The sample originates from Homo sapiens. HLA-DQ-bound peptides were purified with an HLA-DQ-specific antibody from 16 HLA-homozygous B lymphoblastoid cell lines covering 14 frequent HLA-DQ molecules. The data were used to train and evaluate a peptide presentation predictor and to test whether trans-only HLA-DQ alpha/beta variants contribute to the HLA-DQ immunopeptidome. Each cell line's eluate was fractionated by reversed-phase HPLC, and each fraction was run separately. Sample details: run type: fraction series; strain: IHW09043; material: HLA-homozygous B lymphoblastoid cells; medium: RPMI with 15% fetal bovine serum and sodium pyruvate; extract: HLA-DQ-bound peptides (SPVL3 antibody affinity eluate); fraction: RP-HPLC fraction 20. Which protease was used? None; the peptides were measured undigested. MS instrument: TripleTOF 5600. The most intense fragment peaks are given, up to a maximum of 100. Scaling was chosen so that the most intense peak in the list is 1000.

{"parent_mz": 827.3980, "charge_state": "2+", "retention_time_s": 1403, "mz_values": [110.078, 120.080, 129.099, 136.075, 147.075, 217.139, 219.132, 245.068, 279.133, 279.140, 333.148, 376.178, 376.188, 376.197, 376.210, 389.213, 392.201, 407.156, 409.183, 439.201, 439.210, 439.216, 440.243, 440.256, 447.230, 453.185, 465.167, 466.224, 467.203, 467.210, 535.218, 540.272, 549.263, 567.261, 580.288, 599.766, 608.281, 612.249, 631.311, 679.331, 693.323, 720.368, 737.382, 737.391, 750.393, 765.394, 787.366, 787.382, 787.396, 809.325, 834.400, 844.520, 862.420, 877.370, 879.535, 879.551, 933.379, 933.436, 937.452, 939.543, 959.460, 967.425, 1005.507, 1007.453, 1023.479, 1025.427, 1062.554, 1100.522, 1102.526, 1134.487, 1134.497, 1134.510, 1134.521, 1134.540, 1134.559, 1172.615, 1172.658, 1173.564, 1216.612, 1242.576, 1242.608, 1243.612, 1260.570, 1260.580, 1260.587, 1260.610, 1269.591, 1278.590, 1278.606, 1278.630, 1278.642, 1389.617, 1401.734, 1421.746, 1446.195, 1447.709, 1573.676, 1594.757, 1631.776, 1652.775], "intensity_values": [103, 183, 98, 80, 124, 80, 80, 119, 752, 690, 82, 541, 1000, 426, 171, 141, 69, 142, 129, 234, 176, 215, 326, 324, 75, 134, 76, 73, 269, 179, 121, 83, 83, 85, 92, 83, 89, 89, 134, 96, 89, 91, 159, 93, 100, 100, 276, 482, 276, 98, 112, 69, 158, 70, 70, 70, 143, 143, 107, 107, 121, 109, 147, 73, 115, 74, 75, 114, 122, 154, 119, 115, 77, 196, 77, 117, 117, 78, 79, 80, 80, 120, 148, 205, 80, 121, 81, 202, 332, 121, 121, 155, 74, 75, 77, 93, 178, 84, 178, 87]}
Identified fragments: y2 +PY 279.13 | y3 +P 376.19 | y4 +A 447.23 | y6 +PS 631.31 | b14 1023.48 | b17 +PSA 1278.61 | b15-H2O 1102.53 | b17-H2O 1260.59 | imm. Y 136.08
Candidate sequences:
- GPGGSGAGPGGGLTPSAPPY | possible, 60%
Precursor neutral mass: 1652.781 Da